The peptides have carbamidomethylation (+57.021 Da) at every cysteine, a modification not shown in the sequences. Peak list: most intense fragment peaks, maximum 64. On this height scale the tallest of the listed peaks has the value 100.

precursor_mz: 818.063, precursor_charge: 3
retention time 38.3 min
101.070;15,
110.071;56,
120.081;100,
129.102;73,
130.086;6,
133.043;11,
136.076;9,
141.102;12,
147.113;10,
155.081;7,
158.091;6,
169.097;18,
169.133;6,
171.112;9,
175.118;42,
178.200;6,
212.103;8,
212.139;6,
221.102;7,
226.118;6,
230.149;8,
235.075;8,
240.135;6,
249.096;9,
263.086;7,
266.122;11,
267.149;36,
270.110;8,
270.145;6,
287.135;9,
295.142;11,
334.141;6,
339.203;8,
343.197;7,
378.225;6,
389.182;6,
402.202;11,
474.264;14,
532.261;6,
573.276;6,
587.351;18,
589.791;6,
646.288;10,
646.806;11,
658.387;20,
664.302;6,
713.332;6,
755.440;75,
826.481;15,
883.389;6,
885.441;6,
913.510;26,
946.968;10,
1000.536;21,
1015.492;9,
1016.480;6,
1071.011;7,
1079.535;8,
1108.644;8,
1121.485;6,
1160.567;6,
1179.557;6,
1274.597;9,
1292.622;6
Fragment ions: 175.118 -> y1; 474.264 -> y4; 587.351 -> y5; 658.387 -> y6; 755.440 -> y7; 378.225 -> y7++; 826.481 -> y8; 913.510 -> y9; 1000.536 -> y10; 1160.567 -> y11; 1274.597 -> y12; 946.968 -> y17++; 1015.492 -> y18++; 1079.535 -> y19++; 295.142 -> b2; 402.202 -> b6++; 589.791 -> b9++; 1292.622 -> b10; 646.806 -> b10++; 158.091 -> y1-NH3; 287.135 -> y2-NH3; 1071.011 -> y19-NH3++; 885.441 -> b7-NH3; 267.149 -> a2; 141.102 -> int(AP-CO); 169.097 -> int(AP); 171.112 -> int(LG); 240.135 -> int(APA); 266.122 -> int(QH); 339.203 -> int(PALG); 101.070 -> immonium Q; 110.071 -> immonium H; 120.081 -> immonium F; 133.043 -> immonium C(cam)
Top candidate: FFQHSRVFENCSSAPALGLER (prob. 99%)
Modifications: only the fixed ones | Share of listed intensity explained: 70% | Precursor neutral mass: 2451.167 Da

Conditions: Sample conditions: run type: standard. Fragmentation was done with HCD. The sample consists of synthetic peptides.